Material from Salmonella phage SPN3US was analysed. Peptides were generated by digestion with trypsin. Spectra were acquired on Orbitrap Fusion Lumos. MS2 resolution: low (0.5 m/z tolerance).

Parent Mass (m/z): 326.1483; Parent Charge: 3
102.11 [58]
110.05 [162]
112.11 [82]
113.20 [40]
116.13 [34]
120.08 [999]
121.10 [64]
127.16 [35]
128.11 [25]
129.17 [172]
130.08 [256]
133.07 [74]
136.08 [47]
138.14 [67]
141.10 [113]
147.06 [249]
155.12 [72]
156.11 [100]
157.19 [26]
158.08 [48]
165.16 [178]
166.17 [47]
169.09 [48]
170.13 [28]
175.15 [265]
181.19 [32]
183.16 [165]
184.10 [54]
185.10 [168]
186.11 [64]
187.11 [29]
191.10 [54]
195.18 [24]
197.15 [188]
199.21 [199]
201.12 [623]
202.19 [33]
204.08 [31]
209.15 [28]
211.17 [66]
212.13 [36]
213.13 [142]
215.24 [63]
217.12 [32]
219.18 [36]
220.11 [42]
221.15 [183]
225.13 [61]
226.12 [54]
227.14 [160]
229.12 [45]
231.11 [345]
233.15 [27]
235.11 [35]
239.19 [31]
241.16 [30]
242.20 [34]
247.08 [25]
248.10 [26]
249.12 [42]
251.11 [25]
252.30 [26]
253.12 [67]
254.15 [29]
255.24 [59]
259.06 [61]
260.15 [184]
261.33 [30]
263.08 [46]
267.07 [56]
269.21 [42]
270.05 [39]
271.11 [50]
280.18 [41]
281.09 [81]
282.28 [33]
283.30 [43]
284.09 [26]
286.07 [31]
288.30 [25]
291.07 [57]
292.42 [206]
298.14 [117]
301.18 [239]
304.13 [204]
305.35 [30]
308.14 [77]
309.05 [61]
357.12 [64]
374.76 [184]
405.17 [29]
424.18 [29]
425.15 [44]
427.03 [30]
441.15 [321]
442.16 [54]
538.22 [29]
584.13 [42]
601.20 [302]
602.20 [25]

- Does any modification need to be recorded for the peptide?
  Yes: carbamidomethylation on C4.

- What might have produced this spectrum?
  * DLFC[+57.0215]HER (98%)

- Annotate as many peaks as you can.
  {"y1": 175.15, "y2": 304.13, "y3": 441.15, "y3(2+)": 221.15, "y4": 601.20, "y4(2+)": 301.18, "y5(2+)": 374.76, "b2": 229.12, "a2": 201.12, "immonium H": 110.05, "immonium F": 120.08, "y3 13C": 442.16, "y4 13C": 602.20}

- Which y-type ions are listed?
  y1, y2, y3, y4 and y5.

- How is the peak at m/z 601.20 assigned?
  m/z 601.20 is due to y4, that is, the last 4 residues (CHER), charge 1+.